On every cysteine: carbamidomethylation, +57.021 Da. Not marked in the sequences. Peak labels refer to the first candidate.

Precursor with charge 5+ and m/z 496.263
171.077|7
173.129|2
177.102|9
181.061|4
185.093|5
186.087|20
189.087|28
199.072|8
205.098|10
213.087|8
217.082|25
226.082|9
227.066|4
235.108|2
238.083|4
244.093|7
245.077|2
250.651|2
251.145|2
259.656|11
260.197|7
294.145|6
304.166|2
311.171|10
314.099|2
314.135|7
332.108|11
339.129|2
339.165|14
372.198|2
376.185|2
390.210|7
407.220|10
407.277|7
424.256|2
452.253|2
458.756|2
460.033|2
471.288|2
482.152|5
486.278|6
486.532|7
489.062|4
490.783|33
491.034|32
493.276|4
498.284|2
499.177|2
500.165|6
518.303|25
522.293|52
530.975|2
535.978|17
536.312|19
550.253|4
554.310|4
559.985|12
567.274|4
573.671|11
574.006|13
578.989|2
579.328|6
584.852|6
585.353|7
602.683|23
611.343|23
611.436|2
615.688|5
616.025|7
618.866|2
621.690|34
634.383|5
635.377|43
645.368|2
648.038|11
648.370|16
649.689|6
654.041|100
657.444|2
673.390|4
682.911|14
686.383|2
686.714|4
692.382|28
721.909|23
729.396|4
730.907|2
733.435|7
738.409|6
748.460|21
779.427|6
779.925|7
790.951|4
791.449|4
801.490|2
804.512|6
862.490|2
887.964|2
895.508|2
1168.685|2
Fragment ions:
m/z 518.30: y4
m/z 259.66: y4(2+)
m/z 498.28: y12(3+)
m/z 535.98: y13(3+) +L
m/z 573.67: y14(3+) +L
m/z 602.68: y15(3+) +S
m/z 621.69: y16(3+) +G
m/z 654.04: y17(3+) +P
m/z 692.38: y18(3+) +D
m/z 186.09: b2 +GQ
m/z 250.65: y4-18(2+)
m/z 251.15: y4-17(2+)
m/z 486.28: y8-18(2+)
m/z 738.41: y12-17(2+)
m/z 499.18: b5-18
m/z 500.17: b5-17
m/z 314.10: internal-SED-18
m/z 332.11: internal-SED
m/z 372.20: internal-QRS
m/z 536.31: y13(3+)+i
m/z 574.01: y14(3+)+i
Ranking:
1. GQSEDPGSLLSLFRRLSDQRSK at M+1	0.90
Mods: none
Chemical formula: C104H174N34O36
Calculated mass: 2475.2830 Da
Share of listed intensity explained: 35%
Backbone bonds with an ion: 9 of 21
Protein's organism: Homo sapiens

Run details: Sample source (organism): Homo sapiens. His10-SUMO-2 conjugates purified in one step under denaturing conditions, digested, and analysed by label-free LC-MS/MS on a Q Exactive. Sample details: strain: U2OS; treatment: hydroxyurea; time: 2 h; extract: His10-SUMO-2 conjugate purification (denaturing). The digestion used trypsin. MS2 fragmentation method: HCD.